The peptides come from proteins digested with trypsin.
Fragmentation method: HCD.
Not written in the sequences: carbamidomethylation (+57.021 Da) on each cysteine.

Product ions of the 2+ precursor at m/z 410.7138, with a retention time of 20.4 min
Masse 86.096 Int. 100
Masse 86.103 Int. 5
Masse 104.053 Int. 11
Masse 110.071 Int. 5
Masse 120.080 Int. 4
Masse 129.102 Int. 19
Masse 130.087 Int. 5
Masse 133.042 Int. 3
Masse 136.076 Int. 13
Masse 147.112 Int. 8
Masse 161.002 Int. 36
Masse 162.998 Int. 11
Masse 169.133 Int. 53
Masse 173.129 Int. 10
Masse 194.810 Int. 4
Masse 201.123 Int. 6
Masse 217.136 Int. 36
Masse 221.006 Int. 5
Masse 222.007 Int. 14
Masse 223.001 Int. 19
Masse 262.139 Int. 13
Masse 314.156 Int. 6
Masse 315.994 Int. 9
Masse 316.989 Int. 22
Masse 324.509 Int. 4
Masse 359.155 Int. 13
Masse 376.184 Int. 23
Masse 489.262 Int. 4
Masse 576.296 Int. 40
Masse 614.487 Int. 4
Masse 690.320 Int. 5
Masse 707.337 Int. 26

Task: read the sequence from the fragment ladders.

Given a precursor m/z of 410.7138 and a charge of 2+, the neutral mass equals 819.413 Da.

With water plus a proton (19.018) as the starting point, the y ladder from the C-terminus reads:
y1 147.112: +128.094 = K
y2 262.139: +115.027 = D
y3 376.184: +114.045 = N
y4 489.262: +113.078 = L/I
y5 576.296: +87.034 = S
y6 707.337: +131.041 = M
Last y -> MH+ (whole peptide): 113.08 = L/I

So the match is IMSINDK, and its mass works out to 819.416 Da. The ladders do not distinguish L from I.

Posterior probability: 0.99
Assignments:
147.11 → y1
262.14 → y2
376.18 → y3
489.26 → y4
576.30 → y5
707.34 → y6
129.10 → y1-H2O
130.09 → y1-NH3
359.16 → y3-NH3
217.14 → a2
173.13 → internal SI-CO
201.12 → internal SI
86.10 → L/I immonium
104.05 → M immonium